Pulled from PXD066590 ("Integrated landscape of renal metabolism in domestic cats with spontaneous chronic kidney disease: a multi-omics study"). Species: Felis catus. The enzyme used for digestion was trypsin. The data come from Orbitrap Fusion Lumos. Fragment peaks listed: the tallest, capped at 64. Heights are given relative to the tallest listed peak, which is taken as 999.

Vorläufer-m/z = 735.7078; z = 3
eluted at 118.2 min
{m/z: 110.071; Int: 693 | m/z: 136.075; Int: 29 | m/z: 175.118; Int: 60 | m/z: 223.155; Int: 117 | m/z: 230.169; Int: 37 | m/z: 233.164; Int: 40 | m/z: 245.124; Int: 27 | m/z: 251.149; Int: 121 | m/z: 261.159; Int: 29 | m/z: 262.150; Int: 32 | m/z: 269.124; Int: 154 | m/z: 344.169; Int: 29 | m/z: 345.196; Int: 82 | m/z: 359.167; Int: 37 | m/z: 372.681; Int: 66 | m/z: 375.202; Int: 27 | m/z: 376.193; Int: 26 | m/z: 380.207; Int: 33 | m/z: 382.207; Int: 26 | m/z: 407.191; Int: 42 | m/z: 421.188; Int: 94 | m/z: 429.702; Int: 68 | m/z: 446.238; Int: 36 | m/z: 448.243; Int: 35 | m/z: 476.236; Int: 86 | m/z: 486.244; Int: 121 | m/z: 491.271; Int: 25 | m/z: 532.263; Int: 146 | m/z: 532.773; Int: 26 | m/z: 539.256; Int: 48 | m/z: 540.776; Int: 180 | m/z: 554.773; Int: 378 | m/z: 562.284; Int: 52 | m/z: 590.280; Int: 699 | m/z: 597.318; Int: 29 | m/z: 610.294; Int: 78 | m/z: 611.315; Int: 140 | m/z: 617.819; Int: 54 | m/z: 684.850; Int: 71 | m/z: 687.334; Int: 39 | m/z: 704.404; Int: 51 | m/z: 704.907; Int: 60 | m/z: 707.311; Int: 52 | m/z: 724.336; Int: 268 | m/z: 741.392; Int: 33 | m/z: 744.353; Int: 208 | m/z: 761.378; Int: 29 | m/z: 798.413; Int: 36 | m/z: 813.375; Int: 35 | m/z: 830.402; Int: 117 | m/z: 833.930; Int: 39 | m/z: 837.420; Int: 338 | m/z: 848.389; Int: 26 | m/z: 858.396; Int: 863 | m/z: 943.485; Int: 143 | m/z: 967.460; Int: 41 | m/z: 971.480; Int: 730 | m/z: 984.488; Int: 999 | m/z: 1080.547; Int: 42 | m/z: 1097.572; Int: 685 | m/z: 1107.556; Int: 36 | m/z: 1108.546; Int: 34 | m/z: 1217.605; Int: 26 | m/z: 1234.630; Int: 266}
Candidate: (tmt)-DMNPGNLHLFINAYNSR, probability 99%
Elemental formula: C94[13C]4H150N27[15N]O28S | Precursor mass error: +0.7 ppm | Share of listed intensity explained: 90% | Backbone bonds with an ion: 16 of 16 | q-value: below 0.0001 | Observed mass: 2204.102 Da
Labelled peaks: H immonium at 110.071 | Y immonium at 136.075 | y1 at 175.118 | int. LH-CO at 223.155 | whole tag at 230.169 | int. LF-CO at 233.164 | y2-NH3 at 245.124 | int. LH at 251.149 | int. LF at 261.159 | y2 at 262.150 | int. NPG at 269.124 | b1 at 345.196 | y3-NH3 at 359.167 | int. FIN at 375.202 | y3 at 376.193 | int. PGNL at 382.207 | int. FINA at 446.238 | a2 at 448.243 | b2 at 476.236 | y4 at 539.256 | y9-NH3++ at 540.776 | b8++ at 554.773 | a3 at 562.284 | b3 at 590.280 | y5 at 610.294 | b9++ at 611.315 | y10++ at 617.819 | b10++ at 684.850 | b4 at 687.334 | y6-NH3 at 707.311 | y6 at 724.336 | b11++ at 741.392 | b5 at 744.353 | b12++ at 798.413 | a6 at 830.402 | b13++ at 833.930 | y7 at 837.420 | b6 at 858.396 | a7 at 943.485 | y8-NH3 at 967.460 | b7 at 971.480 | y8 at 984.488 | y9-NH3 at 1080.547 | y9 at 1097.572 | b8 at 1108.546 | y10-NH3 at 1217.605 | y10 at 1234.630